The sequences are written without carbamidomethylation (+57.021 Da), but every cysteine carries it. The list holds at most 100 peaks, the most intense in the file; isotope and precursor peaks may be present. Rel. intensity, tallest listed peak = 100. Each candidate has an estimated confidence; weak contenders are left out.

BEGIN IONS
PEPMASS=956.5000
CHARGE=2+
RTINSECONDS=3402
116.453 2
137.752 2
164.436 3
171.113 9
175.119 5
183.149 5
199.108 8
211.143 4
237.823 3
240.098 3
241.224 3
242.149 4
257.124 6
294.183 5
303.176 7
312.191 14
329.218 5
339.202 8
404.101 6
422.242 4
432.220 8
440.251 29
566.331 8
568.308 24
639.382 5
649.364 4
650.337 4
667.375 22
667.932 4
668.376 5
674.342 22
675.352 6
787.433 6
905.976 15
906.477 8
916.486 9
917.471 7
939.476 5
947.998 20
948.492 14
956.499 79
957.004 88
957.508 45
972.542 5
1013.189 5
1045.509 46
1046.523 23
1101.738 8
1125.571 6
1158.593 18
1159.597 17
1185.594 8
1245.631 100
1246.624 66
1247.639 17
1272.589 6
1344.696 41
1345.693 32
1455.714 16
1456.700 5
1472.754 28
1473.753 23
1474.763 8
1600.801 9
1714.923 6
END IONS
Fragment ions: 175.119: y1 +R; 303.176: y2 +Q; 432.220: y3 +E; 674.342: y5 +LE; 787.433: y6 +I; 916.486: y7 +E; 1045.509: y8 +E; 1158.593: y9 +I; 1245.631: y10 +S; 1344.696: y11 +V; 1472.754: y12 +Q; 1600.801: y13 +Q; 905.976: y15^2 +PL; 199.108: b2 +TP; 312.191: b3 +L; 440.251: b4 +Q; 568.308: b5 +Q; 667.375: b6 +V; 1125.571: b10; 1455.714: y12-NH3; 294.183: b3-H2O; 422.242: b4-H2O; 649.364: b6-H2O; 650.337: b6-NH3; 171.113: a2; 639.382: a6; 947.998: precursor-NH3^2; 956.499: precursor^2; 183.149: internal PL-CO; 211.143: internal PL; 242.149: internal LQ; 257.124: internal QQ; 339.202: internal PLQ; 566.331: internal PLQQV; 668.376: b6 iso1; 675.352: y5 iso1; 906.477: y15^2 iso1; 948.492: precursor-NH3^2 iso1; 957.004: precursor^2 iso1; 957.508: precursor^2 iso2; 1159.597: y9 iso1; 1246.624: y10 iso1; 1345.693: y11 iso1; 1473.753: y12 iso1; 1474.763: y12 iso2
Suggested sequence: TPLQQVSIEEILEEQR, 0.99
Modified residues: none
Elemental formula: C82H138N22O30
Theoretical neutral mass: 1910.9949 Da
Mass error: -5.0 ppm
Backbone bonds with an ion: 14 of 15
Organism: Homo sapiens
Precursor neutral mass: 1910.985 Da
Residues whose order the peaks leave open: L12-E13

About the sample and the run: Sample origin: Homo sapiens. Peptides were fragmented with HCD.